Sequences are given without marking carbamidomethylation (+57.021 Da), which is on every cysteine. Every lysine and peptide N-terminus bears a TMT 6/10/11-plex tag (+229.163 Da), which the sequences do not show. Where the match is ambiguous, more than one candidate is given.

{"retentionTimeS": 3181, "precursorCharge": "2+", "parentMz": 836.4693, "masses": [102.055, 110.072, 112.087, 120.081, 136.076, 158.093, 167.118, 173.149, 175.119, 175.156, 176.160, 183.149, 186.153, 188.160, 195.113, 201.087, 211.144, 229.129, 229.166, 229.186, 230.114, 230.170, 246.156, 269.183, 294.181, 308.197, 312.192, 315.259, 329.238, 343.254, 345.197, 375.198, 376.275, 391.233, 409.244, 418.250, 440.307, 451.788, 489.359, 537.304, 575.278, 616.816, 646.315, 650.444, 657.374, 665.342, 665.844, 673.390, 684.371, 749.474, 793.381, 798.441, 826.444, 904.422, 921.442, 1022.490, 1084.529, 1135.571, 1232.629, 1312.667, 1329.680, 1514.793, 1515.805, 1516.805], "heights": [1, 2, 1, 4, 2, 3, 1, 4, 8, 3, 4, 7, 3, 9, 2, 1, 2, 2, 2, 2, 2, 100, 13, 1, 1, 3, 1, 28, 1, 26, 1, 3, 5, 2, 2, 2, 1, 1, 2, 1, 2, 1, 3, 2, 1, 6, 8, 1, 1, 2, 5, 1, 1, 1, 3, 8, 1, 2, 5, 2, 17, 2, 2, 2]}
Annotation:
- y_1, 175.12
- y_2, 246.16
- y_3, 375.20
- y_5, 575.28
- y_6, 646.32
- y_7, 793.38
- y_8, 921.44
- y_9, 1022.49
- y_10, 1135.57
- y_11, 1232.63
- y_11^2, 616.82
- y_12, 1329.68
- y_12^2, 665.34
- b_1, 343.25
- b_2, 440.31
- b_4, 650.44
- y_1-NH3, 158.09
- y_2-NH3, 229.13
- y_8-NH3, 904.42
- a_1, 315.26
- int. PP-CO, 167.12
- int. PI-CO, 183.15
- int. PP, 195.11
- int. AE, 201.09
- int. PI, 211.14
- int. TQ, 230.11
- int. PIT-H2O, 294.18
- int. PPI, 308.20
- int. PIT, 312.19
- int. PPIT, 409.24
- int. PPITQ, 537.30
- int. PPITQF, 684.37
- imm(E), 102.06
- imm(R-NH3), 112.09
- imm(F), 120.08
- whole tag, 230.17
- y_12^2 iso1, 665.84
First choice: LPPITQFAAEEAR [99%]
Theoretical neutral mass: 1670.9195 Da | Matched intensity: 82% | Bond coverage: 11 of 12 | Species: Mus musculus | Observed mass: 1670.924 Da | Residues whose order the peaks leave open: A9-E10

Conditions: The sample material stems from Mus musculus. Experimental condition: strain: C57BL/6 background; material: tibialis anterior muscle; health: mixed: healthy and Duchenne muscular dystrophy models; multiplexed genotypes: wild type, mdx, mdx52 (3 mice each); fraction: IEF fraction 53. Digestion enzyme: trypsin. Peptides were fragmented with HCD and the spectra were recorded on Q Exactive.